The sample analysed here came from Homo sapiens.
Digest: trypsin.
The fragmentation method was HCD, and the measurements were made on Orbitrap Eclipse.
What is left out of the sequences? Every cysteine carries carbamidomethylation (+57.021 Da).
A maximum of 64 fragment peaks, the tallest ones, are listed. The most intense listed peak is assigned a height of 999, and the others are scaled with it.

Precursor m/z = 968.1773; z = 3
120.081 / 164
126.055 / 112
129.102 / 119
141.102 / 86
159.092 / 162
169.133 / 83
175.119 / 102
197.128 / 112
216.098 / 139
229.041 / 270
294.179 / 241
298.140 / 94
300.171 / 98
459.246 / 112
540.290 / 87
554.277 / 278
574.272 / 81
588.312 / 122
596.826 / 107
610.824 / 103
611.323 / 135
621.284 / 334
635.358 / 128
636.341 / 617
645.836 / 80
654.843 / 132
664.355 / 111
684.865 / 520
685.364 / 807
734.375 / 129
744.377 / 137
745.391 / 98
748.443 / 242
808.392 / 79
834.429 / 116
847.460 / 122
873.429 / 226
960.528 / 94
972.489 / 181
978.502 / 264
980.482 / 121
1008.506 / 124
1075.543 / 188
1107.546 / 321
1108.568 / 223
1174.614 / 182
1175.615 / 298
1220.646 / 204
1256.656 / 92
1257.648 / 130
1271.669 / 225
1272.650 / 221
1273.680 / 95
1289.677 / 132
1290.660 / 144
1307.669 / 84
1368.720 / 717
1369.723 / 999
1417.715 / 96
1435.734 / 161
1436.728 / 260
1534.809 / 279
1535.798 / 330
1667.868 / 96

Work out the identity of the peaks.
F immonium 120.08 | y1-H2O 129.10 | W immonium 159.09 | int. VP-CO 169.13 | int. VP 197.13 | int. SQ 216.10 | y2 294.18 | b2 300.17 | b10^2+ 554.28 | b11^2+ 610.82 | b11^2+ 13C 611.32 | y5 621.28 | int. PPPVML 635.36 | y11^2+ 636.34 | b12-NH3^2+ 645.84 | b6 664.36 | y12^2+ 684.87 | y12^2+ 13C 685.36 | y6 734.38 | y7 847.46 | b9 978.50 | b10 1107.55 | y10 1174.61 | b11 1220.65 | y11 1271.67 | y23^2+ 1273.68 | b12-H2O 1289.68 | b12-NH3 1290.66 | b12 1307.67 | y12 1368.72 | b25-H2O^2+ 1369.72 | b13-H2O 1417.72 | b13 1435.73 | b13 13C 1436.73 | b14 1534.81

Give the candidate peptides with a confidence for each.
LWGVAHSINELSQVPPPVMLLPDDFK - very strong, 99%

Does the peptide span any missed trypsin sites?
Missed cleavages: none.

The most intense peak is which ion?
m/z 1369.723 represents b25-H2O^2+, namely the first 25 residues (LWGVAHSINELSQVPPPVMLLPDDF), charge 2+ after loss of water.

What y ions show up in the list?
y2, y5, y6, y7, y10, y11, y12 and y23.

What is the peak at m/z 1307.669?
Ion b12 is the peak at m/z 1307.669: the first 12 residues (LWGVAHSINELS), charge 1+.